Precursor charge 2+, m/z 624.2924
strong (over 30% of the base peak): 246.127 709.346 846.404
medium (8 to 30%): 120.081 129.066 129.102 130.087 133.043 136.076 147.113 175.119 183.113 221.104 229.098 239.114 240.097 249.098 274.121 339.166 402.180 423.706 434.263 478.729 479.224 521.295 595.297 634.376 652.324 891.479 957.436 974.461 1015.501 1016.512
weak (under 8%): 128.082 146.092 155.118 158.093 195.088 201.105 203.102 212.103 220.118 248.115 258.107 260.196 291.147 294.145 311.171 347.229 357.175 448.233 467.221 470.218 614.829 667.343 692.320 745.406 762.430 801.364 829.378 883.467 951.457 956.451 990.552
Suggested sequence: C[+57.0215]LQHGGFC[+57.0215]LR, confident
Elemental formula: C52H82N18O14S2
Calculated monoisotopic mass: 1246.5699 Da
Precursor error: +0.3 ppm
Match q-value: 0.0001
Species: Mus musculus
Residues whose order the peaks leave open: C1-L2, C8-L9
Fragment annotation:
120.081 → immonium F
133.043 → a1
158.093 → y1-NH3
175.119 → y1
195.088 → int(HG)
246.127 → a2
274.121 → b2
402.180 → b3
423.706 → y7++
448.233 → y3
479.224 → y8-NH3++
595.297 → y4
652.324 → y5
692.320 → y6-NH3
709.346 → y6
829.378 → y7-NH3
846.404 → y7
957.436 → y8-NH3
974.461 → y8

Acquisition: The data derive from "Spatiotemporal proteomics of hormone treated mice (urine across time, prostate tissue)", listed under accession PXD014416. Taxon: Mus musculus. Digestion of the proteins employed trypsin. Fragmentation by HCD; spectra measured on Q Exactive.